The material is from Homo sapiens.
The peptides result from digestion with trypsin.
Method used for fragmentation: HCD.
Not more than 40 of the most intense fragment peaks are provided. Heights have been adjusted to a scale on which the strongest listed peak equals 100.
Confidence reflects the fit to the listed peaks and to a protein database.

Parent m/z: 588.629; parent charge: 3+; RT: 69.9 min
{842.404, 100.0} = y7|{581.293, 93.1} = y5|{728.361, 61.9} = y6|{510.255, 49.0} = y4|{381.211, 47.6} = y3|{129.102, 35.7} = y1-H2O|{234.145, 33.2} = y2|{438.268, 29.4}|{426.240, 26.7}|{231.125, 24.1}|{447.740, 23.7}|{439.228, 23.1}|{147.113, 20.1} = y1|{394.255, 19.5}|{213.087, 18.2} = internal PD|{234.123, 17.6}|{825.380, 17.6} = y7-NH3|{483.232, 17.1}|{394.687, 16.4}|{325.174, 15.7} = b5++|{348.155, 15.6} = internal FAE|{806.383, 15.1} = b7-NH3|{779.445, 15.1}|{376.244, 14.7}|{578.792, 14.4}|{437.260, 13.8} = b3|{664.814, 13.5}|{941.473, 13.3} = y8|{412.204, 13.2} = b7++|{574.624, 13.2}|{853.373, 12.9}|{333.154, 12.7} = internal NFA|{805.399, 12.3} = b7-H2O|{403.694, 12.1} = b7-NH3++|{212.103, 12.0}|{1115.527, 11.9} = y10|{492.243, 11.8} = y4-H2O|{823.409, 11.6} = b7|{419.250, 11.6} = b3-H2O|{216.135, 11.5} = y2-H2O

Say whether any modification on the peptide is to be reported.
Yes. Modification(s): carbamylation on the N-terminus.

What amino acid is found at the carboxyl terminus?
That is lysine (K).

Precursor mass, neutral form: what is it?
Evaluating 3 × (m/z − 1.00728) gives 1762.865 Da.

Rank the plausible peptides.
[+43.0058]-KKHPDSSVNFAEFSK (99%)

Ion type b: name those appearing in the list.
b3, b5 and b7.

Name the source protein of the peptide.
High mobility group protein B2 (HMGB2, P26583), residues 29 to 43.